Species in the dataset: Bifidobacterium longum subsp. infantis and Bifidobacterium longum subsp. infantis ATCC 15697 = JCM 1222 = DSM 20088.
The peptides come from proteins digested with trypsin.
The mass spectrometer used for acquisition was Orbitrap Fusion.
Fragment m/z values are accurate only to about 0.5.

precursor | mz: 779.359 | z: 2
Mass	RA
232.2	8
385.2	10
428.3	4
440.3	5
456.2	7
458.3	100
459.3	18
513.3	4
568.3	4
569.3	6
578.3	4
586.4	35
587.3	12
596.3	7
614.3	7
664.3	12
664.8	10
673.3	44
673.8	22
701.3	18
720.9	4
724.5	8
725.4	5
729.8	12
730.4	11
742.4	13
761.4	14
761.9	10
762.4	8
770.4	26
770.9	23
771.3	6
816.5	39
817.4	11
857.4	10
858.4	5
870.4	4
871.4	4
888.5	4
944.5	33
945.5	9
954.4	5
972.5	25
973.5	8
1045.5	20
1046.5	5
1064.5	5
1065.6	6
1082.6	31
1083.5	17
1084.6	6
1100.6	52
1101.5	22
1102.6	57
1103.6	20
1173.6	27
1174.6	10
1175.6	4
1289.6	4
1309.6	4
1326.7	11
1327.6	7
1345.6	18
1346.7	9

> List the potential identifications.
VLGDAGTQDDQPEGR
Estimated probability: 99%

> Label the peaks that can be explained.
232.2,y2
385.2,b4
428.3,a5
440.3,y4-18
456.2,b5
458.3,y4
459.3,y4+i
513.3,b6
568.3,y5-18
569.3,y5-17
578.3,y11-18^2
586.4,y5
587.3,y5+i
596.3,b7-18
614.3,b7
664.3,y13-18^2
673.3,y13^2
701.3,y6
720.9,y14-18^2
724.5,b8-18
729.8,y14^2
742.4,b8
770.4,prec-18^2
816.5,y7
817.4,y7+i
857.4,b9
858.4,b9+i
944.5,y8
945.5,y8+i
954.4,b10-18
972.5,b10
973.5,b10+i
1045.5,y9
1046.5,y9+i
1082.6,b11-18
1100.6,b11
1101.5,b11+i
1102.6,y10
1103.6,y10+i
1173.6,y11
1174.6,y11+i
1309.6,b13-17
1326.7,b13
1345.6,y13
1346.7,y13+i

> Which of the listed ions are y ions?
y2, y4, y5, y6, y7, y8, y9, y10, y11, y13 and y14.

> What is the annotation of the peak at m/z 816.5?
Ion: y7. m/z: 816.5. Corresponds to the last 7 residues (DDQPEGR), charge 1+.

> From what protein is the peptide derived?
Phosphoglucosamine mutase (glmM, B7GUF2, Bifidobacterium longum), residues 33 to 47.